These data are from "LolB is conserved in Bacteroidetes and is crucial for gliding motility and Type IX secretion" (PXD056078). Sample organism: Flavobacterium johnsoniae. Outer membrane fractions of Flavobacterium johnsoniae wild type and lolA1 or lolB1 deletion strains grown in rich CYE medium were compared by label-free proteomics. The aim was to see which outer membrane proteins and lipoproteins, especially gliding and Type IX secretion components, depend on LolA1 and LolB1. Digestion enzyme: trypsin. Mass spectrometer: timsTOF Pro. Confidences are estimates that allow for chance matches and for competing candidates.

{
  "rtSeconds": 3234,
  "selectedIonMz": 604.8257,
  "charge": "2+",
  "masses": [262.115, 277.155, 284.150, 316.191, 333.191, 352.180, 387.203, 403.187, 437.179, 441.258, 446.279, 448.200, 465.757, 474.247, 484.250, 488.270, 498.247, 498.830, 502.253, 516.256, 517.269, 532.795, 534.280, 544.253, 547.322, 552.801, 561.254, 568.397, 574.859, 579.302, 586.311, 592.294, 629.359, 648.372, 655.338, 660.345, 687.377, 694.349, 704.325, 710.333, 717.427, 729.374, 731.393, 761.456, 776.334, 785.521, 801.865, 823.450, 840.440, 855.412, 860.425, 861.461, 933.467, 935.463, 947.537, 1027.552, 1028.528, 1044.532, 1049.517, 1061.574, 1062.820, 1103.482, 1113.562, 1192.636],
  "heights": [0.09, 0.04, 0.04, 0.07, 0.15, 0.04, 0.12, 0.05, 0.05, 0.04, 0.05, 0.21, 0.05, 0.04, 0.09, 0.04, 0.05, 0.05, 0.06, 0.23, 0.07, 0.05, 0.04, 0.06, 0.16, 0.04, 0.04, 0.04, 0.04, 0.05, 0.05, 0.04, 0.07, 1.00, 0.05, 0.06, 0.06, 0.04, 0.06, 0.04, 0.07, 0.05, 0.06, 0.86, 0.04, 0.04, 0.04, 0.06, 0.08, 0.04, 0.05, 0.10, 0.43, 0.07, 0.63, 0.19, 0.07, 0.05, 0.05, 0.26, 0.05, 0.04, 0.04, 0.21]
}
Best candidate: FNWITTLWK - secure, 99%
Mass error: -1.8 ppm
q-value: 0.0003
Precursor neutral mass: 1207.637 Da
Specificity: one end was not made by the enzyme
Ion assignments:
  648.372 y5
  761.456 y6
  947.537 y7
  1061.574 y8
  448.200 b3
  547.322 y4
  333.191 y2
  262.115 b2
  544.253 b4-NH3
  446.279 y3
  1044.532 b8-H2O
  465.757 y7-NH3++